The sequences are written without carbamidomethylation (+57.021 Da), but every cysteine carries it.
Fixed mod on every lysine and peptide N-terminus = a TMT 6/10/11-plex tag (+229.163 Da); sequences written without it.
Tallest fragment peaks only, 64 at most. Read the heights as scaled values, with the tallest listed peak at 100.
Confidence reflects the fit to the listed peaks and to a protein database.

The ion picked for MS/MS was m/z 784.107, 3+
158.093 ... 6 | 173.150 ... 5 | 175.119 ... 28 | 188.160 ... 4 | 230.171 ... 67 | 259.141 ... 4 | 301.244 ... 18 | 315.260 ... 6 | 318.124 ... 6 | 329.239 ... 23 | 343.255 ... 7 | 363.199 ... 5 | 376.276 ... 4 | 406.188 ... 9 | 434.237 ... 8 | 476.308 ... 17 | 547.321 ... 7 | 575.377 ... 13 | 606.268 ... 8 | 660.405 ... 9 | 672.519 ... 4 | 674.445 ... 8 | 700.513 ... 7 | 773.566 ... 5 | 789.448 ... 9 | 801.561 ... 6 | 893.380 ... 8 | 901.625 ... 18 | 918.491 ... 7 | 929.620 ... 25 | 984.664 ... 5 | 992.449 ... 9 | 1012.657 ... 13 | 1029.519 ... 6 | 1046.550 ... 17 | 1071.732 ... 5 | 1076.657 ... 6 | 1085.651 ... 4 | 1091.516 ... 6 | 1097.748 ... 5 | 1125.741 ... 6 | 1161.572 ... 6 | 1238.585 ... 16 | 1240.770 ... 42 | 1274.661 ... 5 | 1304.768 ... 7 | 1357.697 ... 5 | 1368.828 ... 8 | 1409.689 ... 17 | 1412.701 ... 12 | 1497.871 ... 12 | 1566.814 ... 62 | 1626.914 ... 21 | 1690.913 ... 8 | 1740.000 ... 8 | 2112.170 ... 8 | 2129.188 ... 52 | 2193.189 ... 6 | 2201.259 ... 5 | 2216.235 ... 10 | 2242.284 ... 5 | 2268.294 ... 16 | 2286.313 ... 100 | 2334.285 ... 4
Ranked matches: {"LKTQM[+15.9949]LDQEELLASTR": "99%"}
Modifications: oxidation on M5; Matched intensity: 46%; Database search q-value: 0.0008; Protein: Kinesin-1 heavy chain (KIF5B, P33176); Protein's organism: Homo sapiens; Observed mass: 2349.299 Da
Fragment ions:
158.093 ... 6 <y1-17> | 173.150 ... 5 <?> | 175.119 ... 28 <y1> | 188.160 ... 4 <?> | 230.171 ... 67 <cleaved tag> | 259.141 ... 4 <y2-17> | 301.244 ... 18 <?> | 315.260 ... 6 <a1> | 318.124 ... 6 <?> | 329.239 ... 23 <?> | 343.255 ... 7 <b1> | 363.199 ... 5 <y3> | 376.276 ... 4 <?> | 406.188 ... 9 <?> | 434.237 ... 8 <y4> | 476.308 ... 17 <?> | 547.321 ... 7 <y5> | 575.377 ... 13 <?> | 606.268 ... 8 <?> | 660.405 ... 9 <y6> | 672.519 ... 4 <a2> | 674.445 ... 8 <?> | 700.513 ... 7 <b2> | 773.566 ... 5 <a3> | 789.448 ... 9 <y7> | 801.561 ... 6 <b3> | 893.380 ... 8 <?> | 901.625 ... 18 <a4> | 918.491 ... 7 <y8> | 929.620 ... 25 <b4> | 984.664 ... 5 <?> | 992.449 ... 9 <?> | 1012.657 ... 13 <b5-64> | 1029.519 ... 6 <y9-17> | 1046.550 ... 17 <y9> | 1071.732 ... 5 <?> | 1076.657 ... 6 <b5> | 1085.651 ... 4 <?> | 1091.516 ... 6 <?> | 1097.748 ... 5 <?> | 1125.741 ... 6 <b6-64> | 1161.572 ... 6 <y10> | 1238.585 ... 16 <?> | 1240.770 ... 42 <b7-64> | 1274.661 ... 5 <y11> | 1304.768 ... 7 <b7> | 1357.697 ... 5 <y12-64> | 1368.828 ... 8 <b8-64> | 1409.689 ... 17 <?> | 1412.701 ... 12 <?> | 1497.871 ... 12 <b9-64> | 1566.814 ... 62 <?> | 1626.914 ... 21 <b10-64> | 1690.913 ... 8 <b10> | 1740.000 ... 8 <b11-64> | 2112.170 ... 8 <?> | 2129.188 ... 52 <?> | 2193.189 ... 6 <?> | 2201.259 ... 5 <?> | 2216.235 ... 10 <?> | 2242.284 ... 5 <?> | 2268.294 ... 16 <?> | 2286.313 ... 100 <?> | 2334.285 ... 4 <?>

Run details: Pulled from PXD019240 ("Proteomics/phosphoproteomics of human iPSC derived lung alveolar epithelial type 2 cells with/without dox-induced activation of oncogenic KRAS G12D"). Species of origin: Homo sapiens. Recorded for this sample: strain: iPSC line with NKX2-1 GFP and SFTPC tdTomato reporters; material: iPSC-derived alveolar epithelial type 2 cells; genotype: doxycycline-inducible KRAS G12D in AAVS1; extract: whole proteome; tmt mix: doxycycline vs vehicle. Digest: trypsin. Note that the instrument was Q Exactive HF-X. Multiply charged fragments may be listed at their singly charged m/z, since the data were charge-deconvoluted.